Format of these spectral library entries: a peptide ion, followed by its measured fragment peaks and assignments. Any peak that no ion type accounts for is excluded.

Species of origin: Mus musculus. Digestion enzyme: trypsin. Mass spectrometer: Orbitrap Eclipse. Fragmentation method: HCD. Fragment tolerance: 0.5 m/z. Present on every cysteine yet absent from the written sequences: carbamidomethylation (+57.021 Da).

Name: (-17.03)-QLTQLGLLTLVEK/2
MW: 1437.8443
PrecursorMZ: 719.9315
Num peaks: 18
258.2 6 y2-H2O
276.1 12 y2
308.1 8 b3-H2O
326.2 14 b3
375.4 20 y3
436.2 22 b4-H2O
454.2 20 b4
488.3 7 y4
539.5 6 a5
548.4 6 y10-H2O²⁺
567.3 12 b5
589.4 13 y5
624.4 21 b6
702.4 34 y6
703.3 6 y6 13C
815.5 11 y7
872.6 100 y8
985.7 37 y9
ID confidence: almost certain, 99%